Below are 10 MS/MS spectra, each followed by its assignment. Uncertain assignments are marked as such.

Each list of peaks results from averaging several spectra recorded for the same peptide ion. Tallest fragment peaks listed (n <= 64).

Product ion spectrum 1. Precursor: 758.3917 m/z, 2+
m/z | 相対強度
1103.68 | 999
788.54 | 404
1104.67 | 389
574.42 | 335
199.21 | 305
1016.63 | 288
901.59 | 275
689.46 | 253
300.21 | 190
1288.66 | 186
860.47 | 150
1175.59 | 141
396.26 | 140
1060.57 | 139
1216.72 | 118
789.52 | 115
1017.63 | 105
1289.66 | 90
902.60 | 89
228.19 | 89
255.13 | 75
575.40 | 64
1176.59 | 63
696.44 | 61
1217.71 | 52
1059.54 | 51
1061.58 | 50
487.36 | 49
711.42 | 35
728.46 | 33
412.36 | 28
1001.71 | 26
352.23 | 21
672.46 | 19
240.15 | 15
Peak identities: 228.19 -> y2-H2O; 300.21 -> b4; 396.26 -> b5-NH3; 487.36 -> y4; 574.42 -> y5; 575.40 -> y5 isotope; 672.46 -> y6-NH3; 689.46 -> y6; 711.42 -> b8-NH3; 728.46 -> b8; 788.54 -> y7; 789.52 -> y7 isotope; 901.59 -> y8; 902.60 -> y8 isotope; 1001.71 -> a11; 1016.63 -> y9; 1017.63 -> y9 isotope; 1103.68 -> y10; 1104.67 -> y10 isotope; 1216.72 -> y11; 1217.71 -> y11 isotope
Top hit: GGANISDIVDSIQAR [0.99]

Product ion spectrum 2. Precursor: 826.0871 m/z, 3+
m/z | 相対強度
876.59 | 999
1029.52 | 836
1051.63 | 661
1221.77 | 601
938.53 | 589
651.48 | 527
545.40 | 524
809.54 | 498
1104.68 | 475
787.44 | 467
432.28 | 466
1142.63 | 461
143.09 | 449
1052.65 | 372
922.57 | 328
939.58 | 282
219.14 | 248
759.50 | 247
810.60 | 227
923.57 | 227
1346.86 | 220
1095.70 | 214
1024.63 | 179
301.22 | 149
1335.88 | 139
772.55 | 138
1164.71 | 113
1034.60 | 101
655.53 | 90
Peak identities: 301.22 -> y3-NH3; 432.28 -> y4; 545.40 -> y5; 759.50 -> a7; 772.55 -> y14-H2O²⁺; 787.44 -> b7; 809.54 -> y7; 810.60 -> y7 isotope; 938.53 -> y8; 939.58 -> y8 isotope; 1029.52 -> b9; 1034.60 -> y9-NH3; 1051.63 -> y9; 1052.65 -> y9 isotope; 1142.63 -> b10; 1164.71 -> y10; 1221.77 -> y11
Top hit: HSQYEAAQNLLGILETYLNNGK [0.90]

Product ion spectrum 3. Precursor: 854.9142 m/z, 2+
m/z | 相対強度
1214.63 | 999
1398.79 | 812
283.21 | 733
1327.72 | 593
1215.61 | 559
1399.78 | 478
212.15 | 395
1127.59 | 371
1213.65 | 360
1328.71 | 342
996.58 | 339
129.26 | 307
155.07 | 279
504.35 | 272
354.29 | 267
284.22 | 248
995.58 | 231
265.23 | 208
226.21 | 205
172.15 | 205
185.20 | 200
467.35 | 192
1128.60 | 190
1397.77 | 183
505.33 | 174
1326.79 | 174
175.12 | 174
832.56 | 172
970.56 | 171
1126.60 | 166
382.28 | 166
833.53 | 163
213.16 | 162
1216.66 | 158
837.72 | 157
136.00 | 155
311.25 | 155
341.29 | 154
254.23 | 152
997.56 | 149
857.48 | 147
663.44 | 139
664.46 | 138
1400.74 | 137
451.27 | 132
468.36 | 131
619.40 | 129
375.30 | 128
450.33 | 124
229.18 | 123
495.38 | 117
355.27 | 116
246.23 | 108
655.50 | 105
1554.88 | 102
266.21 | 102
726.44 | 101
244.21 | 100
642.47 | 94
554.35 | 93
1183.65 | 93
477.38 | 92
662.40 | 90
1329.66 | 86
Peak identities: 155.07 -> b2; 175.12 -> y1; 212.15 -> b3; 283.21 -> a4; 311.25 -> b4; 354.29 -> a5; 375.30 -> y3; 382.28 -> b5; 467.35 -> a6; 477.38 -> b6-H2O; 495.38 -> b6; 504.35 -> y4; 554.35 -> a7; 619.40 -> y5; 655.50 -> y11-H2O²⁺; 996.58 -> y8; 997.56 -> y8 isotope; 1127.59 -> y9; 1128.60 -> y9 isotope; 1214.63 -> y10; 1215.61 -> y10 isotope; 1327.72 -> y11; 1328.71 -> y11 isotope; 1398.79 -> y12; 1399.78 -> y12 isotope; 1554.88 -> y14
Top hit: GPGVALSMYN(deam)VDESIR [0.99]

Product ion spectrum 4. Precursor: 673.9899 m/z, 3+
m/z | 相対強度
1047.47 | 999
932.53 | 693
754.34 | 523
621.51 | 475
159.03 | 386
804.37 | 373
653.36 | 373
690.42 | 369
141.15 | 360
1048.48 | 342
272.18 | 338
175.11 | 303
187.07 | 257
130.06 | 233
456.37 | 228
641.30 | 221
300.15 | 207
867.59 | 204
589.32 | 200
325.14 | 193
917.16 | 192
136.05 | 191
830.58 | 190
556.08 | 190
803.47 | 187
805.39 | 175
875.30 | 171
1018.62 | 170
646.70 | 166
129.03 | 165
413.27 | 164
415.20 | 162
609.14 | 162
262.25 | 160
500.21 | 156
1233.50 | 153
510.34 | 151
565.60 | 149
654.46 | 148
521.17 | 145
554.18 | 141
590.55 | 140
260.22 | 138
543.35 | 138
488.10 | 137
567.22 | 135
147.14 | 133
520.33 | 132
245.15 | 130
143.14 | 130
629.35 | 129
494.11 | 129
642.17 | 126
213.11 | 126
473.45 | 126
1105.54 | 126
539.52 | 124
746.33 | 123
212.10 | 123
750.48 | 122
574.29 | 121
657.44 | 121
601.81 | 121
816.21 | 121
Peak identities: 175.11 -> y1; 245.15 -> b2-NH3; 262.25 -> b2; 413.27 -> b7²⁺; 500.21 -> b4-H2O; 589.32 -> b5; 653.36 -> y5; 654.46 -> y5 isotope; 754.34 -> y6; 816.21 -> y14²⁺
Top hit: FNQQAHVISQLTSDM(ox)ER [0.90]

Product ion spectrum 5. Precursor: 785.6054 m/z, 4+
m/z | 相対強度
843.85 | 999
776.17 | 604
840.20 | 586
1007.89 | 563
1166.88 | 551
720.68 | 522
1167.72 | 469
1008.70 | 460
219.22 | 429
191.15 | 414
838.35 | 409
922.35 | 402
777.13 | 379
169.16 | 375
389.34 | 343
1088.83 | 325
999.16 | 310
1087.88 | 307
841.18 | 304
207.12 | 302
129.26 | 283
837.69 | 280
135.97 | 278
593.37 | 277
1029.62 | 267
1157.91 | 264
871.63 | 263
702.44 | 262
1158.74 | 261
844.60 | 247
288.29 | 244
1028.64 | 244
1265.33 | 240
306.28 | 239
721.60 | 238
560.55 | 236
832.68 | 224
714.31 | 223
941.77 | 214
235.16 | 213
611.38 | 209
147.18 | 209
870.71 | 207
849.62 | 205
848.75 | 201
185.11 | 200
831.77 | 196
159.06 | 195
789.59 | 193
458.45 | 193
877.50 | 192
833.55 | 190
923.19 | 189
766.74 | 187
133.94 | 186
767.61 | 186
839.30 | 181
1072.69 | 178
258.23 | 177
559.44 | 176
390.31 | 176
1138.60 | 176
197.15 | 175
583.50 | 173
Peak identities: 147.18 -> y1; 191.15 -> a2; 219.22 -> b2; 258.23 -> y2-H2O; 306.28 -> b3 or b6²⁺; 389.34 -> y3; 559.44 -> y5; 583.50 -> y11²⁺; 593.37 -> b6-H2O; 611.38 -> b6; 720.68 -> y14²⁺; 843.85 -> y24³⁺; 848.75 -> y16²⁺; 870.71 -> y8 or b17-H2O²⁺; 877.50 -> y25³⁺; 922.35 -> y17²⁺; 1007.89 -> y19²⁺; 1028.64 -> y10; 1087.88 -> y20²⁺; 1138.60 -> y21²⁺; 1166.88 -> y22²⁺; 1265.33 -> y24²⁺
Top hit: FASFGTPVGTC(cam)GNFQ(deam)QGGC(cam)HSASSHAVLEK [0.45]; alternatively FASFGTPVGTC(cam)GNFQQ(deam)GGC(cam)HSASSHAVLEK [0.40]; alternatively FASFGTPVGTC(cam)GN(deam)FQQGGC(cam)HSASSHAVLEK [0.10]

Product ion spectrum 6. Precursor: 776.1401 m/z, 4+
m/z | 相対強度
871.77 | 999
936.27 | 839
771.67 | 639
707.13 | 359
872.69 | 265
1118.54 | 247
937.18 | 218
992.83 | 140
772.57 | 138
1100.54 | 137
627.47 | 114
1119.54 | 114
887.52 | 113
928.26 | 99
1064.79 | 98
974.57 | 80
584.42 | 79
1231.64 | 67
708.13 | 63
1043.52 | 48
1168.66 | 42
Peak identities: 584.42 -> b5; 627.47 -> y5; 707.13 -> y12²⁺; 871.77 -> y15²⁺; 887.52 -> b8; 936.27 -> y16²⁺; 974.57 -> b9; 992.83 -> y17²⁺; 1043.52 -> b10-H2O; 1064.79 -> y19²⁺; 1100.54 -> b11-H2O; 1118.54 -> b11; 1119.54 -> b11 isotope; 1168.66 -> y10-NH3; 1231.64 -> b12
Top hit: FIGHESSESSGLESLENLSDSRLPILER [0.90]

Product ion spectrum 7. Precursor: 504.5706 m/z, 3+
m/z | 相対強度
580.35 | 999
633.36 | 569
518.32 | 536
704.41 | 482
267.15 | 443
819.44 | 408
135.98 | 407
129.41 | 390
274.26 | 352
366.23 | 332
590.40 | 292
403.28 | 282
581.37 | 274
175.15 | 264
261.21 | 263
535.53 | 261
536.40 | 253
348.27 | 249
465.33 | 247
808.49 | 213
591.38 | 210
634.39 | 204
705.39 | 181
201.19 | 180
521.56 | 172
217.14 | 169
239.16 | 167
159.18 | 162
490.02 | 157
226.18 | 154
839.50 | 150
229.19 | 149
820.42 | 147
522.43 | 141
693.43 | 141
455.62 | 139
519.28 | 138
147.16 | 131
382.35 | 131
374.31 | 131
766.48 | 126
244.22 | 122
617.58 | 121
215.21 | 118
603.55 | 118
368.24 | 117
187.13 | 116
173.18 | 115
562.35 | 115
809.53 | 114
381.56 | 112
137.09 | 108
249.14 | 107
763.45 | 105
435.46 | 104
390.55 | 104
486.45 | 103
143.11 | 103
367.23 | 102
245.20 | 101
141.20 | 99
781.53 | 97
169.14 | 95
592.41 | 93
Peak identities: 175.15 -> y1; 239.16 -> a2; 249.14 -> b2-H2O; 267.15 -> b2; 274.26 -> y2; 348.27 -> b3-H2O; 366.23 -> b3; 367.23 -> b3 isotope; 403.28 -> y3; 465.33 -> b4; 518.32 -> y4; 519.28 -> y4 isotope; 562.35 -> b5-H2O; 580.35 -> b5; 581.37 -> b5 isotope; 633.36 -> y5; 634.39 -> y5 isotope; 693.43 -> b6; 704.41 -> y6; 705.39 -> y6 isotope; 808.49 -> b7; 809.53 -> b7 isotope; 819.44 -> y7; 820.42 -> y7 isotope
Top hit: HEVVDIDADDEVR [0.99]

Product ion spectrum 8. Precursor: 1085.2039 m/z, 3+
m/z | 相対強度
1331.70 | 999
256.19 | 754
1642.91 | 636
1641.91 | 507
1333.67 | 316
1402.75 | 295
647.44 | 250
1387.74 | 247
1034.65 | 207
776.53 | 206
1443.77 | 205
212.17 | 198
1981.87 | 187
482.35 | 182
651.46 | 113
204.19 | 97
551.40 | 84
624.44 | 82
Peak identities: 256.19 -> b3; 482.35 -> b5; 647.44 -> y7; 776.53 -> y8; 1034.65 -> y10; 1331.70 -> y13; 1402.75 -> y14; 1641.91 -> y17; 1642.91 -> y17 isotope; 1981.87 -> y20
Top hit: GVVLLNSAGQFADPN(deam)KPAAAPAEEEEGGSALSR [0.40]; alternatively GVVLLN(deam)SAGQFADPNKPAAAPAEEEEGGSALSR [0.25]; alternatively GVVLLNSAGQ(deam)FADPNKPAAAPAEEEEGGSALSR [0.20]

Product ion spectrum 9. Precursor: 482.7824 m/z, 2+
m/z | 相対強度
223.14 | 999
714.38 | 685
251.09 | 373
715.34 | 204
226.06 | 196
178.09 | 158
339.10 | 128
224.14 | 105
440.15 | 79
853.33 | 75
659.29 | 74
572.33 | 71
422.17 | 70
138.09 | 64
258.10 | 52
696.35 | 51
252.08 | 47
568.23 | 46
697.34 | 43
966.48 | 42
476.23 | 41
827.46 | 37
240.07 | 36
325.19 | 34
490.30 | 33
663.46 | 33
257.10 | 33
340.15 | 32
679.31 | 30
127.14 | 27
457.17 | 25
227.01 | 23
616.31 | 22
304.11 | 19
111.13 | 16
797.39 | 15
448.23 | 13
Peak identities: 223.14 -> a2; 251.09 -> b2; 257.10 -> y2-H2O; 258.10 -> y2-NH3; 476.23 -> b4; 572.33 -> b5-NH3; 696.35 -> y6-H2O; 714.38 -> y6; 715.34 -> y6 isotope; 827.46 -> y7
Top hit: HIPQLTQK [0.90]

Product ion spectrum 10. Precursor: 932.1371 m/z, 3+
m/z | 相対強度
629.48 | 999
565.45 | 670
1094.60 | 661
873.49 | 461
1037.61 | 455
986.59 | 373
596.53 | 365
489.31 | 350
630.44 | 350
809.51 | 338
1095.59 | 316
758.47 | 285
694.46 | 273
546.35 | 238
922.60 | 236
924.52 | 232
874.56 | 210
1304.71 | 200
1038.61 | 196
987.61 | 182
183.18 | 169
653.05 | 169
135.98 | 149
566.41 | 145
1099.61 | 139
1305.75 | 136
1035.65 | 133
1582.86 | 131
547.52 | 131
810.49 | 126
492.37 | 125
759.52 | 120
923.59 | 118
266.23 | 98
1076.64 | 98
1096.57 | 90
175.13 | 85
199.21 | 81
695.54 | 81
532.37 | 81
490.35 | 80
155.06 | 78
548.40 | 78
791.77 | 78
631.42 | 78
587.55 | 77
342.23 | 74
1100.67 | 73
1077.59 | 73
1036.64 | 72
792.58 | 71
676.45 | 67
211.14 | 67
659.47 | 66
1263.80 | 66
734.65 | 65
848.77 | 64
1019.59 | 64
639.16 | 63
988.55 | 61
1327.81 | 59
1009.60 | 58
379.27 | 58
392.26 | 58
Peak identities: 175.13 -> y1; 266.23 -> b2; 379.27 -> b3; 492.37 -> b4; 532.37 -> y4; 596.53 -> b11²⁺; 629.48 -> y5; 630.44 -> y5 isotope; 653.05 -> b12²⁺; 676.45 -> b6-H2O; 694.46 -> b6; 695.54 -> b6 isotope; 734.65 -> b13²⁺; 758.47 -> y6; 759.52 -> y6 isotope; 809.51 -> b7; 810.49 -> b7 isotope; 848.77 -> b15²⁺; 873.49 -> y7; 874.56 -> y7 isotope; 924.52 -> b8; 986.59 -> y8; 987.61 -> y8 isotope; 1009.60 -> a9; 1037.61 -> b9; 1038.61 -> b9 isotope; 1076.64 -> b10-H2O; 1094.60 -> b10; 1095.59 -> b10 isotope; 1099.61 -> y9; 1100.67 -> y9 isotope; 1304.71 -> b12; 1305.75 -> b12 isotope; 1327.81 -> y11; 1582.86 -> b14
Top hit: HQLLSDDDLGPLYDLLIDEPPM(ox)IR [0.99]

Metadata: The origin of the sample is Zea mays. Precursor fragmentation: HCD. Fragment m/z values are accurate only to about 0.5.